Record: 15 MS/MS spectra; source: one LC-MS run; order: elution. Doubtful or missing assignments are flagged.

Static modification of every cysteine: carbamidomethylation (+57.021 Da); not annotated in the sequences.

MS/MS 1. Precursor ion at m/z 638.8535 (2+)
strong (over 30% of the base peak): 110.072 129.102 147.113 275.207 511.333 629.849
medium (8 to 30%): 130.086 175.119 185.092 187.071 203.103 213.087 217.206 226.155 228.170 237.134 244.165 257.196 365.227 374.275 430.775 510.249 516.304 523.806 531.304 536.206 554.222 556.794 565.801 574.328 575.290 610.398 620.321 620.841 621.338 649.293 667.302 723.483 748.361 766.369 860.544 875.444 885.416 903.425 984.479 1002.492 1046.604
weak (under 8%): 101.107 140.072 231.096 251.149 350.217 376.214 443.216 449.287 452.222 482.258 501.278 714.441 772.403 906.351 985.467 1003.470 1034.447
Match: ETGEHLVHVKK (high)
Matched peaks: immonium K (101.107) | immonium H (110.072) | y1-18 (129.102) | y1-17 (130.086) | y1 (147.113) | internal GE (187.071) | a2 (203.103) | b2-18 (213.087) | internal VK (228.170) | b2 (231.096) | internal VH (237.134) | internal HL (251.149) | y2-18 (257.196) | y2 (275.207) | internal HLV (350.217) | internal HVK (365.227) | y3 (374.275) | y7(2+) (430.775) | b8-18(2+) (443.216) | internal LVHV (449.287) | b8(2+) (452.222) | y4 (511.333) | y9(2+) (523.806) | b5-18 (536.206) | b5 (554.222) | b10-18(2+) (556.794) | b10(2+) (565.801) | y10(2+) (574.328) | y5 (610.398) | p-18(2+) (629.849) | b6-18 (649.293) | b6 (667.302) | y6 (723.483) | b7-18 (748.361) | b7 (766.369) | y7 (860.544) | b8-18 (885.416) | b8 (903.425) | b9-18 (984.479) | b9 (1002.492) | y9 (1046.604)

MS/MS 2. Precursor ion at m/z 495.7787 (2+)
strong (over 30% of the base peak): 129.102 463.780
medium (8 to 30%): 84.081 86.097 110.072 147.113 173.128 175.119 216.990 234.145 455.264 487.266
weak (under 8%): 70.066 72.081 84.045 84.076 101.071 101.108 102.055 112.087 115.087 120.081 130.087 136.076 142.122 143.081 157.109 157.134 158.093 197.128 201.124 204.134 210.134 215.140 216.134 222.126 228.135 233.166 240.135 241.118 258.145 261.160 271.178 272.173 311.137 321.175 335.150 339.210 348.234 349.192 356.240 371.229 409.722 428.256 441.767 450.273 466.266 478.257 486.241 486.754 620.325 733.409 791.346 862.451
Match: KELGLESSK (high)
Matched peaks: immonium E-18 (84.045) | immonium K-17 (84.081) | immonium L/I (86.097) | a1 (101.108) | immonium E (102.055) | y1-18 (129.102) | y1-17 (130.087) | y1 (147.113) | y2-18 (216.134) | y2 (234.145) | b2-18 (240.135) | b2-17 (241.118) | b2 (258.145) | y3 (321.175) | b3 (371.229) | p-17(2+) (487.266) | y6 (620.325) | y7 (733.409) | y8 (862.451)

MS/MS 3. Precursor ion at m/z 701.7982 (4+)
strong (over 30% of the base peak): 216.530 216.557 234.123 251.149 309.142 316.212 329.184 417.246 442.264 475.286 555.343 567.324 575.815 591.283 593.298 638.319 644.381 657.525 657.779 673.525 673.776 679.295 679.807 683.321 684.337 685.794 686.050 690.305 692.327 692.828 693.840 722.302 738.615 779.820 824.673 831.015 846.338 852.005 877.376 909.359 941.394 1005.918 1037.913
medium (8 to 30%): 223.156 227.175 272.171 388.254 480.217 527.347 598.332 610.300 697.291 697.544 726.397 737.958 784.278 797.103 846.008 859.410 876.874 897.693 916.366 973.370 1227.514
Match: IHENVHEEEEDM[+15.9949]DSYQDRDLER (fairly high)
Matched peaks: a2 (223.156) | b2 (251.149) | y3 (417.246) | internal HENV (480.217) | y9(2+) (591.283) | b5 (593.298) | y21(4+) (673.525) | y21(4+) isotope (673.776) | p-64(4+) (685.794) | p-64(4+) isotope (686.050) | y11-64(2+) (690.305) | p-18(4+) (697.291) | p-17(4+) (697.544) | y11(2+) (722.302) | y17(3+) (737.958) | y12(2+) (779.820) | y20(3+) (852.005) | b7 (859.410) | y21(3+) (897.693) | y15(2+) (973.370) | y16(2+) (1037.913)

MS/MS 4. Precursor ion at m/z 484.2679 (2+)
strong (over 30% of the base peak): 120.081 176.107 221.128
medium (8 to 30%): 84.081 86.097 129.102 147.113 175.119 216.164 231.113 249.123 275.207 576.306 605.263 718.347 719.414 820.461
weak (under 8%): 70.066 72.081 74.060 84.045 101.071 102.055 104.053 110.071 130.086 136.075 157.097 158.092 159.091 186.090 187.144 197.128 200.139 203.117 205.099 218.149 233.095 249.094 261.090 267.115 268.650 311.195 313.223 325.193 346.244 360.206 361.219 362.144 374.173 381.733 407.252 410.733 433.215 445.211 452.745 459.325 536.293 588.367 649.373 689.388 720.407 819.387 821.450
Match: FTMELAKK (high)
Matched peaks: immonium T (74.060) | immonium E-18 (84.045) | immonium K-17 (84.081) | immonium L/I (86.097) | immonium E (102.055) | immonium M (104.053) | immonium F (120.081) | y1-18 (129.102) | y1-17 (130.086) | y1 (147.113) | internal AK (200.139) | internal TM-28 (205.099) | a2 (221.128) | b2-18 (231.113) | internal TM (233.095) | b2 (249.123) | internal ME (261.090) | y2 (275.207) | internal LAK (313.223) | y3 (346.244) | y6(2+) (360.206) | internal MEL (374.173) | y7(2+) (410.733) | internal MELA (445.211) | y4 (459.325) | y5 (588.367) | y6 (719.414) | y7 (820.461)
Looks chimeric with: LRHEILLSQSVR (3+, m/z 484.29): y1 (175.119) | y3 (361.219) | b3 (407.252) | b4 (536.293) | y5 (576.306) | b5 (649.373) | y6 (689.388)

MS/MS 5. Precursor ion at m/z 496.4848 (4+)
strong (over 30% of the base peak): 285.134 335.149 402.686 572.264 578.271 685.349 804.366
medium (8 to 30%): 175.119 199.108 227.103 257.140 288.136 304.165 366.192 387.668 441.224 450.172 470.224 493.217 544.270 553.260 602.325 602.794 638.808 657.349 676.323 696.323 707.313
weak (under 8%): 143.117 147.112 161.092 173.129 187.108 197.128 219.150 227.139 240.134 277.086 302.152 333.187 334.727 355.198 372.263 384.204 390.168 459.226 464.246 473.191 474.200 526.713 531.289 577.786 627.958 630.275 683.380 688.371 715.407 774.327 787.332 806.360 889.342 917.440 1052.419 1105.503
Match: TSLRPQTFYDGSHCSAR (fairly high)
Matched peaks: a2 (161.092) | y1 (175.119) | y3 (333.187) | b7-17(2+) (384.204) | y7(2+) (387.668) | y4 (493.217) | y9(2+) (526.713) | y16(3+) (627.958) | y5 (630.275) | b6 (683.380) | y7 (774.327) | y9 (1052.419)
Looks chimeric with: HFVGMLPEKDCR (3+, m/z 496.91): b2 (285.134) | y2 (335.149) | b4 (441.224) | y3 (450.172) | b5 (572.264) | y4 (578.271) | b6 (685.349) | y5 (707.313) | y6 (804.366) | y9 (1105.503)

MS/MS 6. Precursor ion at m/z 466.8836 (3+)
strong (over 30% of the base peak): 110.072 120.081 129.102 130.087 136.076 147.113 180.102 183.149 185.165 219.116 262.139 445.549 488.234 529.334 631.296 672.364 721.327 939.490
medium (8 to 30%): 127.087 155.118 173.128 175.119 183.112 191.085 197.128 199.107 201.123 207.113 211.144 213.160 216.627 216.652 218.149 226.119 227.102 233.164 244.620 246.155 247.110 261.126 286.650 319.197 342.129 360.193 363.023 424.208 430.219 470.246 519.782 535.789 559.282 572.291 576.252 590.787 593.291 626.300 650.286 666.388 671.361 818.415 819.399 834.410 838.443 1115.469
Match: M[+15.9949]AFRYPEPEDK (high)
Matched peaks: immonium F (120.081) | y1-18 (129.102) | y1-17 (130.087) | immonium Y (136.076) | y1 (147.113) | a2 (191.085) | y4(2+) (244.620) | y2 (262.139) | internal PED (342.129) | p-64(3+) (445.549) | y4 (488.234) | y9(2+) (590.787) | y10(2+) (626.300)
Looks chimeric with: VIM[+15.9949]VTGDHPITAK (3+, m/z 466.59): b2 (213.160) | y2 (218.149) | y3 (319.197) | b3 (360.193) | y5 (529.334) | y6 (666.388) | y8 (838.443) | y9 (939.490)

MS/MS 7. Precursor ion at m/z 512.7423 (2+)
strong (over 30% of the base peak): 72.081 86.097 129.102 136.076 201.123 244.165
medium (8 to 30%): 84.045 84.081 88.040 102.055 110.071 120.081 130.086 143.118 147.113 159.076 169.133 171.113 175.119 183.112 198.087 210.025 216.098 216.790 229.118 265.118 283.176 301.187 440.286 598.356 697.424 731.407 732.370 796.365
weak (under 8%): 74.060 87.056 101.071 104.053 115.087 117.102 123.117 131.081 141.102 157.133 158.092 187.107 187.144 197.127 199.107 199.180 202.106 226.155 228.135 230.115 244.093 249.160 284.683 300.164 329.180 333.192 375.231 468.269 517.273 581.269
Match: DLSQTM[+15.9949]WK (high)
Matched peaks: immonium T (74.060) | immonium Q-17 (84.045) | immonium K-17 (84.081) | immonium L/I (86.097) | a1 (88.040) | immonium Q (101.071) | immonium M (104.053) | y1-18 (129.102) | y1-17 (130.086) | y1 (147.113) | a2 (201.123) | b2 (229.118) | y2 (333.192) | y4-64 (517.273) | y4 (581.269) | y6-64 (732.370) | y6 (796.365)
Looks chimeric with: GTGIVSAPVPK (2+, m/z 513.30): b2 (159.076) | b3 (216.098) | y2 (244.165) | b4 (329.180) | y4 (440.286) | y6 (598.356) | y7 (697.424)

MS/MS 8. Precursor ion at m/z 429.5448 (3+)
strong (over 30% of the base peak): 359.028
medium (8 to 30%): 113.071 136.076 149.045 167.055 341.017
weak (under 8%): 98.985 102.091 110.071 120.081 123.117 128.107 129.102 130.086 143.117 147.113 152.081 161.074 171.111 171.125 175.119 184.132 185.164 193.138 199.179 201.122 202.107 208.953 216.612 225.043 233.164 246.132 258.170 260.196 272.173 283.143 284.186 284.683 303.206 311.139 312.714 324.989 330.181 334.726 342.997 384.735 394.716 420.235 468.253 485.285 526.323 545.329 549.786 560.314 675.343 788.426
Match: GMYFLDQKER (fairly high)
Matched peaks: immonium F (120.081) | immonium Y (136.076) | a2 (161.074) | y1 (175.119) | y6(2+) (394.716) | y7(2+) (468.253) | y8(2+) (549.786) | y4 (560.314) | y5 (675.343) | y6 (788.426)

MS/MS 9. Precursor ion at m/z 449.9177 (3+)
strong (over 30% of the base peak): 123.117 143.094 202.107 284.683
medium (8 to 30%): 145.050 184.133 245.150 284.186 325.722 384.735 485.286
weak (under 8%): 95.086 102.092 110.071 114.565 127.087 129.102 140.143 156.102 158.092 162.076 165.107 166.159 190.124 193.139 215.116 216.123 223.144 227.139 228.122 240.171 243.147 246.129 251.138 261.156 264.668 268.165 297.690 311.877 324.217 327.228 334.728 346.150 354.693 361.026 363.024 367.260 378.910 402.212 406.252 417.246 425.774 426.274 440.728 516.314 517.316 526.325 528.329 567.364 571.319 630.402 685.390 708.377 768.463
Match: NALDILHAEVPR (low)
Matched peaks: immonium H (110.071) | a2 (158.092) | y6(2+) (354.693) | y5 (571.319) | y6 (708.377)

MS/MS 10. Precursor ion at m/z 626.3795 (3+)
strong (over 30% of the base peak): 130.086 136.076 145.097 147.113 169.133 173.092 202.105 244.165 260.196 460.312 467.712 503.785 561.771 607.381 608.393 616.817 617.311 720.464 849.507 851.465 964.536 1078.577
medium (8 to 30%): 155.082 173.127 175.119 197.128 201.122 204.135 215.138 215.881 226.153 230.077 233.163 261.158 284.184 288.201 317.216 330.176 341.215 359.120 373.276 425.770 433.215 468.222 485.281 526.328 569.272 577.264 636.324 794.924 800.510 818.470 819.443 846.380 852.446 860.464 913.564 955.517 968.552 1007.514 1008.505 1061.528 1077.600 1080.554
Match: KFLLNLAIISKFNEVK (fairly high)
Matched peaks: y1-17 (130.086) | y1 (147.113) | y5 (636.324) | b7 (800.510) | y7 (851.465) | y8 (964.536)
Looks chimeric with: ATNDEIFSILK (2+, m/z 625.84): b2 (173.092) | y2 (260.196) | y4 (460.312) | y5 (607.381) | y6 (720.464) | y7 (849.507) | y9 (1078.577)

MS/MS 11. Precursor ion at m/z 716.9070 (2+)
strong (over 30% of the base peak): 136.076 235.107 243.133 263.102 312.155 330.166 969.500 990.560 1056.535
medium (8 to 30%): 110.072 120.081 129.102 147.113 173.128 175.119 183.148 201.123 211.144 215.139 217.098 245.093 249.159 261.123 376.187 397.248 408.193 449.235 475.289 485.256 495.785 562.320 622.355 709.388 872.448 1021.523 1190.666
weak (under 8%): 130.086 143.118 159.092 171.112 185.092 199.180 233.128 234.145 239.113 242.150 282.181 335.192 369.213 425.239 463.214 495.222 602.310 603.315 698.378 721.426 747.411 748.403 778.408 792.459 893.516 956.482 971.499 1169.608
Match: LESLPTAVFSLQK (high)
Matched peaks: immonium F (120.081) | y1-18 (129.102) | y1-17 (130.086) | y1 (147.113) | a2 (215.139) | b2 (243.133) | b3-18 (312.155) | b3 (330.166) | internal PTAV (369.213) | b4-18 (425.239) | y4 (475.289) | y9(2+) (495.785) | internal PTAVFS (603.315) | y5 (622.355) | y6 (721.426) | y7 (792.459) | y8 (893.516) | y9 (990.560) | y11 (1190.666)

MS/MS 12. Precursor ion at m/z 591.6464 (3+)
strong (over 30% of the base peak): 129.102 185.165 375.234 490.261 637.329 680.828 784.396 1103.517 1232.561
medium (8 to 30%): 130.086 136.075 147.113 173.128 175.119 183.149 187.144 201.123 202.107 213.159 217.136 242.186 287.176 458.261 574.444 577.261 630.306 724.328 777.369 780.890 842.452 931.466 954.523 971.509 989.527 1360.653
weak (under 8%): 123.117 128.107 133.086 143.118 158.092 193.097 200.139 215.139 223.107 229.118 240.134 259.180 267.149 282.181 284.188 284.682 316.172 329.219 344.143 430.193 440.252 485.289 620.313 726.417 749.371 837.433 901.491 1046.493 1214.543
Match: VISLKEGDFFFDSLR (high)
Matched peaks: y1-17 (158.092) | internal IS-28 (173.128) | y1 (175.119) | a2 (185.165) | internal IS (201.123) | b2 (213.159) | internal LK (242.186) | b3-18 (282.181) | internal SLK (329.219) | y3 (375.234) | internal KEGD (430.193) | internal SLKE (458.261) | y4 (490.261) | y5 (637.329) | y11(2+) (680.828) | y13(2+) (780.890) | y6 (784.396) | y14(2+) (837.433) | b8 (842.452) | y7 (931.466) | b9-18 (971.509) | b9 (989.527) | y8 (1046.493) | y9 (1103.517) | y10-18 (1214.543) | y10 (1232.561) | y11 (1360.653)

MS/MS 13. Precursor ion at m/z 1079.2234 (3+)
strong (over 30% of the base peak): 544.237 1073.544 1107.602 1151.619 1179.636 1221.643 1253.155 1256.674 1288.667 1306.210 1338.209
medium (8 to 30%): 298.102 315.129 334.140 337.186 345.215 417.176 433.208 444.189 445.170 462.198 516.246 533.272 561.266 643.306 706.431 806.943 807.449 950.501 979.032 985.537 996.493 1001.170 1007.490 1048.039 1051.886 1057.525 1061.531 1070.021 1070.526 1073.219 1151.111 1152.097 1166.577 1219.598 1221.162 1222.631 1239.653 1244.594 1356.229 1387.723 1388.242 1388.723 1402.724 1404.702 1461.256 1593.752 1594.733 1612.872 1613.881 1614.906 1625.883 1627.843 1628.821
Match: QGEFVVAM[+15.9949]GSPFALQNTITSGIVSSAQRPAR (fairly high)
Matched peaks: b3-17 (298.102) | b3 (315.129) | internal GEF (334.140) | internal GEFV (433.208) | b4-18 (444.189) | b4-17 (445.170) | b4 (462.198) | a5 (533.272) | b5-17 (544.237) | b5 (561.266) | b6-17 (643.306) | y19(2+) (985.537) | p-18(3+) (1073.219) | p-17(3+) (1073.544) | y21(2+) (1107.602) | y22(2+) (1151.111) | y22(2+) isotope (1151.619) | y23(2+) (1179.636) | y24(2+) (1253.155) | y25-64(2+) (1256.674) | y25(2+) (1288.667) | y26(2+) (1338.209) | y27(2+) (1387.723) | y28(2+) (1461.256)

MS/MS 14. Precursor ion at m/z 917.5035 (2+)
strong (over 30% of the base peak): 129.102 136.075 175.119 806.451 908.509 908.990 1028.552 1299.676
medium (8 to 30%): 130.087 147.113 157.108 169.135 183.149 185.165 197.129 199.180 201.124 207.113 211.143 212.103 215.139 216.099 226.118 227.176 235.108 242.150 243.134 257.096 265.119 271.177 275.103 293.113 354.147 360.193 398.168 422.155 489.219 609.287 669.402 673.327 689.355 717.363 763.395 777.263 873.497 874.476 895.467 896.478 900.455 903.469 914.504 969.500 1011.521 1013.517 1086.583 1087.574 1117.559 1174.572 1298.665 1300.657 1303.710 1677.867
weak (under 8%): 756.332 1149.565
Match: RTQLGLLMDGFNSLLR (fairly high)
Matched peaks: y1-18 (157.108) | y1 (175.119) | y2-17 (271.177) | b6 (669.402) | b13(2+) (717.363) | y7 (806.451) | y8-18 (903.469) | p-17(2+) (908.990) | b9-17 (1011.521) | b9 (1028.552)

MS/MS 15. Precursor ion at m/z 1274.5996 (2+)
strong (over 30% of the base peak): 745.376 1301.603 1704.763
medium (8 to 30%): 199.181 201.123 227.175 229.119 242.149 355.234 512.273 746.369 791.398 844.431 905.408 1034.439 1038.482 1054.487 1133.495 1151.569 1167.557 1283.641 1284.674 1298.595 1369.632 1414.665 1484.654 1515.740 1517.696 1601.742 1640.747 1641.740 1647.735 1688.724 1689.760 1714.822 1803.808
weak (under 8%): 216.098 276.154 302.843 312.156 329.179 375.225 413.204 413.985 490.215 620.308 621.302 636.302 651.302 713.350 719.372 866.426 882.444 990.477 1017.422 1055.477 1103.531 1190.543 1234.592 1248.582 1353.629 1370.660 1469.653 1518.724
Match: ILQSSSEVGYDAMLGDFVNM[+15.9949]VEK (medium); ILQSSSEVGYDAM[+15.9949]LGDFVNMVEK (very low)
Matched peaks (top candidate): a2 (199.181) | b2 (227.175) | y2 (276.154) | internal LQS (329.179) | b3 (355.234) | y3 (375.225) | b5-17 (512.273) | y5 (636.302) | b7 (745.376) | b8 (844.431) | y7 (882.444) | y9 (1054.487) | y10 (1167.557) | y11 (1298.595) | y12 (1369.632) | y13 (1484.654) | y14 (1647.735) | y15 (1704.763) | y16 (1803.808)

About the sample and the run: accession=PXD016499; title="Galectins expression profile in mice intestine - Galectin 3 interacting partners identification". The sample material stems from Mus musculus. Sample conditions: strain: C57BL/6; material: jejunum enterocytes. The protease used was trypsin. Fragmentation = HCD.